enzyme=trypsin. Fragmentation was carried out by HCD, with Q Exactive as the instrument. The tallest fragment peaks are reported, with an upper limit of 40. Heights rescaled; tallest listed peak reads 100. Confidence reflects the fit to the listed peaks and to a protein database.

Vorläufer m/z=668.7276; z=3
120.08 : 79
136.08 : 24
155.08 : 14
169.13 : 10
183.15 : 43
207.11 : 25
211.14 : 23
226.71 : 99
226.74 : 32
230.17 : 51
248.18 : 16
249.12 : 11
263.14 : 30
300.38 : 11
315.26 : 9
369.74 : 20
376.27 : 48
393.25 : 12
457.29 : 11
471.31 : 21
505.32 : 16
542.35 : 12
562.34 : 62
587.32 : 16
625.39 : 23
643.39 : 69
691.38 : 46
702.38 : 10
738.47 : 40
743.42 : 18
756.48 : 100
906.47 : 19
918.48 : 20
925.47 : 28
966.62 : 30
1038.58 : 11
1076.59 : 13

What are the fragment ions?
y1 (376.27) | y2 (505.32) | y3 (562.34) | y4 (691.38) | y6 (925.47) | y7 (1038.58) | b2 (471.31) | b3 (542.35) | b4 (643.39) | b5 (756.48) | b7 (966.62) | b4-H2O (625.39) | b5-H2O (738.47) | LP-CO internal (183.15) | LP internal (211.14) | imm F (120.08) | tag ion (230.17)

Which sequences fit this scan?
[+229.1629]-QLATLPILSFEGEK[+229.1629]
Confidence: 99%
Not ruled out: none close

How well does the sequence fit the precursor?
Against the calculated m/z of 668.7309, the error is -4.9 ppm.

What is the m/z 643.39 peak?
The peak at m/z 643.39 is the ion b4, which here means the first 4 residues (QLAT), charge 1+.